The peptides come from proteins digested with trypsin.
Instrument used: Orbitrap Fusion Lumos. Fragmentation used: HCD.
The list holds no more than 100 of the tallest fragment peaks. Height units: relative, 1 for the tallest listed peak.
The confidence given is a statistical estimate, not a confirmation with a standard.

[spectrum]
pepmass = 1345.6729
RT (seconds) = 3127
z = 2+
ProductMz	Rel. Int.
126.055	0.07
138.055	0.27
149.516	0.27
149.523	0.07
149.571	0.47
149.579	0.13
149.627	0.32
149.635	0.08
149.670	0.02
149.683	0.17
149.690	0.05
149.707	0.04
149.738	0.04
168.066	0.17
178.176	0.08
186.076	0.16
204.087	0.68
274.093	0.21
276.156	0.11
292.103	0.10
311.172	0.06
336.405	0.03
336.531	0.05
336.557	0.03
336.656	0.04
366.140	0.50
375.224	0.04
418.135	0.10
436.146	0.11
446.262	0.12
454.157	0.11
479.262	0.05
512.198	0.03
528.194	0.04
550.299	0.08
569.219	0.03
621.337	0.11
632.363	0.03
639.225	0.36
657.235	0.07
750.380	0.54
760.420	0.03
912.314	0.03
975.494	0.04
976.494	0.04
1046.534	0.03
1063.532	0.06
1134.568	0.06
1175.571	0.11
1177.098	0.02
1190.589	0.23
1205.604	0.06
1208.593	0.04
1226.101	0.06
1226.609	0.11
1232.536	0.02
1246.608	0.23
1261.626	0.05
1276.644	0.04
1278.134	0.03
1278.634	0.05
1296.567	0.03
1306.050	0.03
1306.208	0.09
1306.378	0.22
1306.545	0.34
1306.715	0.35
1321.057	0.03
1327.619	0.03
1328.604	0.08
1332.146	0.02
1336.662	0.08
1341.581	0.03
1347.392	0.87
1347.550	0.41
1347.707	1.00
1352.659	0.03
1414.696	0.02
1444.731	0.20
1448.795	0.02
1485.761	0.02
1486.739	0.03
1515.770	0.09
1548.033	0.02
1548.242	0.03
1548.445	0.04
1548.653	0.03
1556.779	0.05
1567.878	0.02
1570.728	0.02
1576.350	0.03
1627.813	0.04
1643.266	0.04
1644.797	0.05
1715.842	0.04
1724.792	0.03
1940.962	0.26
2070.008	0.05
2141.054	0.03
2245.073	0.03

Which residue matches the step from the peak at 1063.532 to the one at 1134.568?
Observed difference: 71.036. Matching residue: alanine (A). Residue mass: 71.037.

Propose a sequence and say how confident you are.
APAAPAAAEPQAEAPAAAASSEQSVAVKE
Match confidence: 99%

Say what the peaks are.
276.156 is y2, 311.172 is b4, 375.224 is y3, 446.262 is y4, 479.262 is b6, 550.299 is b7, 621.337 is b8, 632.363 is y6, 750.380 is b9, 760.420 is y7, 975.494 is b11, 976.494 is y9, 1046.534 is b12, 1063.532 is y10, 1134.568 is y11, 1175.571 is b13, 1190.589 is y25^2, 1205.604 is y12, 1226.101 is y26^2, 1226.609 is y26^2+i, 1246.608 is b14, 1261.626 is y27^2, 1276.644 is y13, 1336.662 is precursor-H2O^2, 1414.696 is b16, 1444.731 is y15, 1515.770 is y16, 1556.779 is b18, 1627.813 is b19, 1715.842 is y18, 1940.962 is y20, 2070.008 is y21, 2141.054 is y22, 2245.073 is b25

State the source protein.
Brain acid soluble protein 1 (Basp1, Q91XV3, Mus musculus), residues 198 to 226.

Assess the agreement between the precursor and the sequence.
Theoretical m/z = 1345.6670, thus error = +4.4 ppm.

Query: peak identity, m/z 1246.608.
Identity of m/z 1246.608: b14 - the first 14 residues (APAAPAAAEPQAEA), charge 1+.

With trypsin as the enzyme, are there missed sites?
1 left uncut: after K28.